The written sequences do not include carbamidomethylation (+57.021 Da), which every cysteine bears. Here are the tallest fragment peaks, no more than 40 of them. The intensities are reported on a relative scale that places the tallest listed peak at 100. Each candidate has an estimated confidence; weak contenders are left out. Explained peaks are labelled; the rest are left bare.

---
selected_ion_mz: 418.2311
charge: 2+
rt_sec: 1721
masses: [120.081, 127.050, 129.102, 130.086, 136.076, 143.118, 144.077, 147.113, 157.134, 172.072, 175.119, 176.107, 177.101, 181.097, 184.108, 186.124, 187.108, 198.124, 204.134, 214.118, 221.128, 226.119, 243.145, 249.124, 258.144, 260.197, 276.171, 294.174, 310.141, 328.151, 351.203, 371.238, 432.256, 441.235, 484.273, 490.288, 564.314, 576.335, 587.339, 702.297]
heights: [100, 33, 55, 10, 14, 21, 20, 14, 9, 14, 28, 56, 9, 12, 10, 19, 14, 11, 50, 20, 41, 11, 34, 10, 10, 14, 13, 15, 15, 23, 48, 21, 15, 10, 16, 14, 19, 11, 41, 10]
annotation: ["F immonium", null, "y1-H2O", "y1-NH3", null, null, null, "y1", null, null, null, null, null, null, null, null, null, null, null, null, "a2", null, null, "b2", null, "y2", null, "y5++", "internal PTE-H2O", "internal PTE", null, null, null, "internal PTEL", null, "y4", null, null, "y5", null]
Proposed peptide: FTPTELK (prob. 90%)
Modifications: none | Elemental formula: C39H62N8O12 | Theoretical neutral mass: 834.4487 Da | Matched intensity: 40% | Bond coverage: 4 of 6 | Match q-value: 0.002

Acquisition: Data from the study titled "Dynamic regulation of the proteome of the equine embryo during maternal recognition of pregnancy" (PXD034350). Species: Equus caballus. Experimental condition: material: embryo (conceptus). The digesting enzyme was trypsin. The measurements used Q Exactive HF as the mass spectrometer and HCD for fragmentation.